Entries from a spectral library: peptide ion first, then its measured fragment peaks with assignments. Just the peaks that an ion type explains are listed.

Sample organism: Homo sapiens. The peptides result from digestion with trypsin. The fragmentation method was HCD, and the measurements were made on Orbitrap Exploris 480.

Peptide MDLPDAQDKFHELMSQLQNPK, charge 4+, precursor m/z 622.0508
(110.071 0.163) <immonium H>
(120.081 0.249) <immonium F>
(129.102 0.404) <y1-H2O+>
(147.112 0.192) <y1+>
(185.093 0.186) <int(PD-CO)>
(201.123 0.840) <int(DL-CO)>
(213.087 0.386) <int(PD)>
(219.079 0.402) <a2+>
(226.155 0.213) <y2-H2O+>
(229.117 0.119) <int(DL)>
(242.148 0.098) <int(QL)>
(244.165 0.646) <y2+>
(247.074 1.000) <b2+>
(284.123 0.146) <int(PDA)>
(341.182 0.140) <y3-NH3+>
(358.206 0.319) <y3+>
(360.157 0.090) <b3+>
(469.246 0.161) <y4-NH3+>
(486.268 0.126) <y4+>
(599.348 0.442) <y5+>
(649.800 0.085) <b11++>
(662.844 0.105) <y11++>
(705.320 0.112) <b12-H2O++>
(709.344 0.506) <y18+++>
(814.439 0.554) <y7+>
(945.483 0.427) <y8+>
(957.486 0.148) <y16++>
(1014.995 0.282) <y17++>
(1058.562 0.167) <y9+>
(1063.523 0.236) <y18++>
(1324.655 0.158) <y11+>
Probability: 0.99